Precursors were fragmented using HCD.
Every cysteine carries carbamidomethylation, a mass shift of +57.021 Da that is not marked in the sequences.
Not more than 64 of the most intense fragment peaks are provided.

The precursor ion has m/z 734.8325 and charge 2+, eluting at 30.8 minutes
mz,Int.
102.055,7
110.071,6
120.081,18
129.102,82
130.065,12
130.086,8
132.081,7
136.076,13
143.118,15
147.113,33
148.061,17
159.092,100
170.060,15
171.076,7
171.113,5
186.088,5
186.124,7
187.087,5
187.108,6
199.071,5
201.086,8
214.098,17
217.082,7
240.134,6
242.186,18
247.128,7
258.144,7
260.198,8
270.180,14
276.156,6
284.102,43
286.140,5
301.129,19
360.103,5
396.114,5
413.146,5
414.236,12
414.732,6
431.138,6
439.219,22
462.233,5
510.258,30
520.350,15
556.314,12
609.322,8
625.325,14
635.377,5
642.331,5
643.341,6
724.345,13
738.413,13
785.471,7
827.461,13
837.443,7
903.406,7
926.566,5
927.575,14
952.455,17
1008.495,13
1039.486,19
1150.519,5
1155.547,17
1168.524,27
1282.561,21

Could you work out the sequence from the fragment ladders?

Precursor neutral mass is 1467.650 Da (m/z 734.8325, charge state 2+).

Here is the y series, read from the C-terminus and starting from water plus a proton (19.018):
y1 147.113: +128.095 = K
y2 276.156: +129.043 = E
y3 439.219: +163.063 = Y
y4 510.258: +71.039 = A
y5 609.322: +99.064 = V
y6 724.345: +115.023 = D
y7 837.443: +113.098 = L/I
y8 952.455: +115.012 = D
y9 1039.486: +87.031 = S
y10 1168.524: +129.038 = E
y11 1282.561: +114.037 = N
Subtracting the last y ion from MH+: 186.10 = W

Spectrum assigned to WNESDLDVAYEK (calc. 1467.652 Da). Telling L from I takes more than these masses.

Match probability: 99%
Marked peaks: 159.092: W immonium; 129.102: y1-H2O; 284.102: b2-NH3; 147.113: y1; 510.258: y4; 1168.524: y10; 439.219: y3; 1282.561: y11; 1039.486: y9; 301.129: b2; 952.455: y8; 143.118: int VA-CO; 724.345: y6; 136.076: Y immonium; 609.322: y5; 130.086: y1-NH3; 258.144: y2-H2O; 217.082: int ES; 102.055: E immonium; 837.443: y7; 276.156: y2; 1150.519: y10-H2O; 199.071: int ES-H2O; 413.146: b3-NH3; 171.113: int VA; 286.140: int DVA